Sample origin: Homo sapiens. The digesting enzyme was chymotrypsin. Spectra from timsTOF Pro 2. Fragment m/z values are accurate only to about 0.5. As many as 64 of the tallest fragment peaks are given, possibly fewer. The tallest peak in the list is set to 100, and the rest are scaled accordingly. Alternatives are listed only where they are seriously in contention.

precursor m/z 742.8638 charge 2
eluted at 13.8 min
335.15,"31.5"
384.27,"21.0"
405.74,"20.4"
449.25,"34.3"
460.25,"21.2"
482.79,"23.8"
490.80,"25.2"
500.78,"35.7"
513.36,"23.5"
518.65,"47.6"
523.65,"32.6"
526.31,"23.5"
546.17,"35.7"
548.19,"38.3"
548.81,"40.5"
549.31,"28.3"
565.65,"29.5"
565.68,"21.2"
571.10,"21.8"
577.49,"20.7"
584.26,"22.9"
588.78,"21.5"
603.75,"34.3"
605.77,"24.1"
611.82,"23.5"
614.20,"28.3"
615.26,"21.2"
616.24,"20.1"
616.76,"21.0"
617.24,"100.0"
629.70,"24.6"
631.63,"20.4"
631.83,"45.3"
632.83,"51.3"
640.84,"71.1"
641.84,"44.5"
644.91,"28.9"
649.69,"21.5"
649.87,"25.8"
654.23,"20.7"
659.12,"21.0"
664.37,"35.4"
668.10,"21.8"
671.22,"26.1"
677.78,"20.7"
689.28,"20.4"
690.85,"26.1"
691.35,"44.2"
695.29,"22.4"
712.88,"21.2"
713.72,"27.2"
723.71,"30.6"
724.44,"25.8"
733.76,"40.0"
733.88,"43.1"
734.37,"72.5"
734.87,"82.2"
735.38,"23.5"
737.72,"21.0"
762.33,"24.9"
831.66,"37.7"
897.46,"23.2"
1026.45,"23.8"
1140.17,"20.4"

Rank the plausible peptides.
NIRKPNEGADGQW
Chance of being right: 0.99

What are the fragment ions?
- 762.33: y7
- 384.27: b3
- 640.84: b12^2+
- 733.88: prec-H2O^2+

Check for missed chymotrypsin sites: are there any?
No, none.

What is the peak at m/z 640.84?
At m/z 640.84: b12^2+, corresponding to the first 12 residues (NIRKPNEGADGQ), charge 2+.

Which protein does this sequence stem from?
SERPINE1 mRNA-binding protein 1 (SERBP1, Q8NC51), residues 307 to 319.